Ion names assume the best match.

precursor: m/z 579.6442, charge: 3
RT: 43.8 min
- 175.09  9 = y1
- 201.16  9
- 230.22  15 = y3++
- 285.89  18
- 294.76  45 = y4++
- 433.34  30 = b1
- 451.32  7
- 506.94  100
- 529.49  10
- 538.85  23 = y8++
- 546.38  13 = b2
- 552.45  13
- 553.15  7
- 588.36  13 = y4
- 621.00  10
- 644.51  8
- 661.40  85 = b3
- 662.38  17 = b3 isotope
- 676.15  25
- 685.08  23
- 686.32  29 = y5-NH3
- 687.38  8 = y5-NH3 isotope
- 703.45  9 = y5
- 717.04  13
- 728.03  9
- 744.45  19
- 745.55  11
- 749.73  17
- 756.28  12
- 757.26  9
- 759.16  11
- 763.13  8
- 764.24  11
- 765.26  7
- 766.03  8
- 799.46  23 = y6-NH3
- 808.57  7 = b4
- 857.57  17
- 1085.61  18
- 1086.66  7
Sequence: (itraq8)-QLDM(ox)ILDEQRR
Estimated probability: 0.99
Mods: an iTRAQ 8-plex tag on the N-terminus and oxidation on M4
Molecular formula: C65[13C]7H125N22[15N]O24S
Precursor mass error: -4.9 ppm
Matched intensity: 44%
Bond coverage: 8 of 10
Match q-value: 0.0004
Source protein: Protein ERGIC-53 (Lman1, Q62902)
Protein positions: 359-369
Residues whose order the peaks leave open: Q9-R10

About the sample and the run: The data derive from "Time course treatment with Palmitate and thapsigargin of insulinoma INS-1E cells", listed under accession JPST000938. Organism: Rattus rattus. The sample: material: INS-1E insulinoma cells; strain: INS-1E. Digestion of the proteins employed trypsin. Fragment spectra were generated by CID and measured on LTQ Orbitrap Velos. Fragment tolerance: 0.5 m/z.